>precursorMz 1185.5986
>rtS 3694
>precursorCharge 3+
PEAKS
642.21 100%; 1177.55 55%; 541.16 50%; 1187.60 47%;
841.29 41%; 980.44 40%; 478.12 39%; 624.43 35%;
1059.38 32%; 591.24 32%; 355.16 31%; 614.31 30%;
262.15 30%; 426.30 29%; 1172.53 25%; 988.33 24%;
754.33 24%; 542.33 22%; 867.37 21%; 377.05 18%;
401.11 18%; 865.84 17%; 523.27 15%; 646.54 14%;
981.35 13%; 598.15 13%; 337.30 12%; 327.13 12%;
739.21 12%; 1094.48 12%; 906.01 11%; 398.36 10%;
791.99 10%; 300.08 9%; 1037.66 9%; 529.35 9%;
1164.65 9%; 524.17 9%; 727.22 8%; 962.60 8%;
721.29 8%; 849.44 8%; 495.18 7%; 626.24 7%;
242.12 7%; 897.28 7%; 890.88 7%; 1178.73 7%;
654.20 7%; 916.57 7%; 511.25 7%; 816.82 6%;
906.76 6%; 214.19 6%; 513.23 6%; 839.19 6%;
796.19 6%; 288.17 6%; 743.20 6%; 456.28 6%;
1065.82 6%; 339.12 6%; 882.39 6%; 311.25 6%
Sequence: DLC(+57.02)LQHDVLTEEELDIILNPYEMTKPGIAGK (confidence 90%)
PTMs: carbamidomethylation on C3
Formula: C156H252N38O52S2
Precursor mass error: +1.6 ppm
Species: Bacillus subtilis
Observed mass: 3553.774 Da
Annotated peaks: y12++ = 646.54, y15++ = 816.82, b7 = 882.39, b9 = 1094.48, b12++ = 727.22, b13++ = 791.99, b15++ = 906.01, b16++ = 962.60, b26+++ = 1037.66, y11++ or b10++ = 598.15, b10-H2O or y11-NH3 = 1177.55

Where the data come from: Sample organism: Bacillus subtilis subsp. subtilis NCIB 3610 = ATCC 6051 = DSM 10. The sample: strain: NCIB 3610; material: pellicle biofilm cells; time: 32 h. Digest: trypsin. Dissociation method: HCD. Fragment masses are of low resolution, good to about 0.5 m/z.